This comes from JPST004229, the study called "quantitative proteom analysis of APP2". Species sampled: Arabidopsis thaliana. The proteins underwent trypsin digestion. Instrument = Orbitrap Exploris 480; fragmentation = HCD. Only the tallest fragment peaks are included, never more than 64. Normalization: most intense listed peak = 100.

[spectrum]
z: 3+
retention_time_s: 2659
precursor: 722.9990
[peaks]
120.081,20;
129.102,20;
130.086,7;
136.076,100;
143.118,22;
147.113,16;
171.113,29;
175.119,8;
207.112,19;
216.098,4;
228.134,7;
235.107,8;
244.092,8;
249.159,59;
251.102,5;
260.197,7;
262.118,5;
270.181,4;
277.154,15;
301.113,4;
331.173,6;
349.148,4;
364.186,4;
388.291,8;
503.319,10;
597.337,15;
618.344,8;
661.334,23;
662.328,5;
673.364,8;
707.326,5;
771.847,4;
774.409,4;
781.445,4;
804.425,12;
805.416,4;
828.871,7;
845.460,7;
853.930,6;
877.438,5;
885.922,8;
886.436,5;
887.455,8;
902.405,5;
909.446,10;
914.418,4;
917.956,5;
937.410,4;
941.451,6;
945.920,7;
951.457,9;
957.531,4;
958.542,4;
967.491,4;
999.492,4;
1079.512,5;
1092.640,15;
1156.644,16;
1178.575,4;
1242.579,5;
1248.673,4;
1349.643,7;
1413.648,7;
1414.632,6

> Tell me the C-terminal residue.
Lysine (K)

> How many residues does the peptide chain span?
Peptide length = 17 residues.

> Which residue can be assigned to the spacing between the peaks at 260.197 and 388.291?
A difference of 128.094 is observed; it matches lysine (K), residue mass 128.095.

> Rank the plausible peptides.
- IYSFNEGNYQM(ox)WDDKLK	0.99

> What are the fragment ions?
| m/z | ion |
|---|---|
| 136.076 | immonium Y |
| 249.159 | a2 |
| 129.102 | y1-H2O |
| 120.081 | immonium F |
| 207.112 | internal SF-CO |
| 147.113 | y1 |
| 277.154 | b2 |
| 804.425 | y6 |
| 503.319 | y4 |
| 951.457 | y7 |
| 618.344 | y5 |
| 887.455 | y7-CH4SO |
| 388.291 | y3 |
| 244.092 | internal NE |
| 235.107 | internal SF |
| 260.197 | y2 |
| 828.871 | y13 2+ |
| 1413.648 | y11 |
| 945.920 | y15 2+ |
| 130.086 | y1-NH3 |
| 1349.643 | y11-CH4SO |
| 1242.579 | y9 |
| 251.102 | internal YS |
| 707.326 | y11 2+ |
| 902.405 | y14 2+ |
| 1079.512 | y8 |
| 262.118 | internal FN |
| 364.186 | b3 |
| 349.148 | internal SFN |
| 771.847 | y12 2+ |
| 1178.575 | y9-CH4SO |
| 216.098 | internal NE-CO |
| 937.410 | y15-NH3 2+ |
| 301.113 | internal NEG |
Probably co-isolated: VAVQM(ox)NDTHPTLAIPELM(ox)R (3+), giving b2 171.113, y1 175.119, b3 270.181, y5 661.334, y8 958.542, y10 1156.644